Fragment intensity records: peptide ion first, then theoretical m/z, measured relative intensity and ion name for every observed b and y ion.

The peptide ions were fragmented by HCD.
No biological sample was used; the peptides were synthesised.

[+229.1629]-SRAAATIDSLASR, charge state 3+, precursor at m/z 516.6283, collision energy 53
175.119 1.000 (y1),
237.155 0.436 (b2(2+)),
262.151 0.202 (y2),
272.674 0.064 (b3(2+)),
308.192 0.117 (b4(2+)),
317.202 0.181 (b1),
333.188 0.277 (y3),
343.711 0.085 (b5(2+)),
394.235 0.266 (b6(2+)),
446.272 0.128 (y4),
450.777 0.117 (b7(2+)),
473.303 0.106 (b2),
508.290 0.798 (b8(2+)),
533.304 0.660 (y5),
544.340 0.043 (b3),
551.806 0.043 (b9(2+)),
615.378 0.064 (b4),
648.331 0.223 (y6),
686.415 0.074 (b5),
761.415 0.064 (y7),
787.462 0.117 (b6),
862.463 0.043 (y8),
933.500 0.032 (y9),
1015.573 0.117 (b8)

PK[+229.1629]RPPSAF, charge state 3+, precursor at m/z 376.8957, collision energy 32
166.086 1.000 (y1),
237.123 0.080 (y2),
306.213 0.230 (b3(2+)),
354.740 0.120 (b4(2+)),
403.266 0.030 (b5(2+)),
446.782 0.790 (b6(2+)),
455.318 0.040 (b2),
482.301 0.370 (b7(2+)),
516.314 0.080 (y7(2+)),
518.261 0.030 (y5),
611.419 0.060 (b3),
674.362 0.040 (y6)

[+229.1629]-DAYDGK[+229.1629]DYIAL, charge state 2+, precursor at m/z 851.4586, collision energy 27
203.139 0.020 (y2),
345.197 0.230 (b1),
416.234 0.100 (b2),
554.806 0.070 (b6(2+)),
579.298 0.070 (b3),
612.319 1.000 (b7(2+)),
693.851 0.390 (b8(2+)),
694.325 0.660 (b4),
750.393 0.940 (b9(2+)),
785.911 0.640 (b10(2+)),
1008.593 0.190 (y7),
1123.620 0.020 (y8),
1286.683 0.010 (y9),
1357.720 0.020 (y10)

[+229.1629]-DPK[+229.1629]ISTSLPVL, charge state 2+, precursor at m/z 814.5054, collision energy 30
231.170 0.020 (y2),
328.223 0.300 (y3),
345.197 0.180 (b1),
441.307 0.020 (y4),
500.316 0.030 (b5(2+)),
550.839 0.050 (b6(2+)),
594.355 0.330 (b7(2+)),
650.897 1.000 (b8(2+)),
699.424 0.130 (b9(2+)),
748.958 0.420 (b10(2+)),
799.508 0.010 (b3),
912.592 0.020 (b4),
1100.672 0.010 (b6),
1187.704 0.040 (b7),
1283.814 0.060 (y10),
1300.788 0.120 (b8)

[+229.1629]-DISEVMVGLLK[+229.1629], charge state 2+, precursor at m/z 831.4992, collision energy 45
345.197 1.000 (b1),
376.276 0.480 (y1),
458.281 0.290 (b2),
489.360 0.250 (y2),
545.313 0.260 (b3),
602.444 0.070 (y3),
659.465 0.270 (y4),
674.356 0.800 (b4),
758.534 0.090 (y5),
773.424 0.520 (b5),
889.574 0.090 (y6),
904.465 0.300 (b6),
988.643 0.030 (y7),
1003.533 0.090 (b7),
1060.555 0.120 (b8),
1117.685 0.030 (y8),
1173.639 0.020 (b9),
1286.723 0.020 (b10)

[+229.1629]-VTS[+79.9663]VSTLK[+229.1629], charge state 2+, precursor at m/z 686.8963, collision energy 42
329.239 0.550 (b1),
376.276 1.000 (y1),
430.286 0.220 (b2),
489.360 0.230 (y2),
590.407 0.170 (y3),
677.440 0.270 (y4),
776.508 0.090 (y5)

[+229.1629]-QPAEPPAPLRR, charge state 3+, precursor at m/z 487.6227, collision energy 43
175.119 0.350 (y1),
271.182 0.130 (y4(2+)),
306.701 0.030 (y5(2+)),
355.227 0.330 (y6(2+)),
358.229 1.000 (b1),
403.753 0.400 (y7(2+)),
444.304 0.010 (y3),
455.282 0.060 (b2),
526.319 0.260 (b3),
541.357 0.110 (y4),
552.320 0.050 (y10(2+)),
612.394 0.050 (y5),
655.361 0.350 (b4),
709.447 0.110 (y6),
806.500 0.040 (y7)

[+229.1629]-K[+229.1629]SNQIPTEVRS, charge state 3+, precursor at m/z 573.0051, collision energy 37
106.050 0.010 (y1),
262.151 0.020 (y2),
294.218 0.050 (b1(2+)),
337.734 0.040 (b2(2+)),
344.685 0.060 (y6(2+)),
361.219 0.490 (y3),
394.755 0.190 (b3(2+)),
458.784 1.000 (b4(2+)),
490.262 0.030 (y4),
515.326 0.620 (b5(2+)),
563.853 0.020 (b6(2+)),
587.428 0.020 (b1),
591.310 0.050 (y5),
614.377 0.090 (b7(2+)),
678.898 0.260 (b8(2+)),
688.362 0.560 (y6),
728.432 0.040 (b9(2+)),
788.503 0.030 (b3),
801.446 0.050 (y7),
916.562 0.050 (b4),
929.505 0.020 (y8),
1029.646 0.040 (b5),
1043.548 0.020 (y9),
1130.580 0.030 (y10)